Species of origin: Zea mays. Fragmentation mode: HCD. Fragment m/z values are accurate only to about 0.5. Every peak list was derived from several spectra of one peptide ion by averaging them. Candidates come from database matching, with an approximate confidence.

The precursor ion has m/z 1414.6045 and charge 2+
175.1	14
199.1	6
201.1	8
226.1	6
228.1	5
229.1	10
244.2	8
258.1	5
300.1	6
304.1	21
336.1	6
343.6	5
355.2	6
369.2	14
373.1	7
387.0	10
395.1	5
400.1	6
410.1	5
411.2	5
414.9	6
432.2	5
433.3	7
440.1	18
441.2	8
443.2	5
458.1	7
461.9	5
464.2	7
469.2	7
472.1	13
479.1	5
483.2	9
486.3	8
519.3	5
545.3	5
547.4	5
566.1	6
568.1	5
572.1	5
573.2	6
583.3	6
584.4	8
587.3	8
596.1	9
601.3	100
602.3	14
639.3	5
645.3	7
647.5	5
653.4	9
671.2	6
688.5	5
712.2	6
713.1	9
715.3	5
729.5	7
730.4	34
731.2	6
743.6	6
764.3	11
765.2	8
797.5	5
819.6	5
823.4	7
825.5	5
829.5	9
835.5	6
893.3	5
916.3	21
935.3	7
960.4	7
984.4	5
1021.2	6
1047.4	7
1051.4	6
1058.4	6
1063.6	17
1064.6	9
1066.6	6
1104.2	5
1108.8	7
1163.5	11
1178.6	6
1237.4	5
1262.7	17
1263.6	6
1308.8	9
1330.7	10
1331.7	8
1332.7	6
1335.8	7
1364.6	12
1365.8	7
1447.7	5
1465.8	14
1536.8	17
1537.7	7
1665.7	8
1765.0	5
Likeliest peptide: DLDQEYEGNVEATGEDFSVEPAEER (prob. 99%)
Formula: C118H174N30O51
Theoretical neutral mass: 2827.1944 Da
Order taken from the database: D1-L2, D3-Q4, E5-Y6, G8-V10, G14-E15, E20-A22
Fragment assignments: 175.1 [y1], 201.1 [a2], 229.1 [b2], 304.1 [y2], 433.3 [y3], 472.1 [b4], 486.3 [y4-H2O], 573.2 [a5], 584.4 [y5-NH3 or b5-NH3], 601.3 [y5 or b5], 712.2 [y6-H2O], 730.4 [y6], 731.2 [y6 13C], 764.3 [b6], 829.5 [y7], 893.3 [b7], 916.3 [y8], 1047.4 [b9-NH3], 1063.6 [y9], 1163.5 [b10], 1178.6 [y10], 1364.6 [y12], 1465.8 [y13], 1536.8 [y14], 1537.7 [y14 13C], 1665.7 [y15]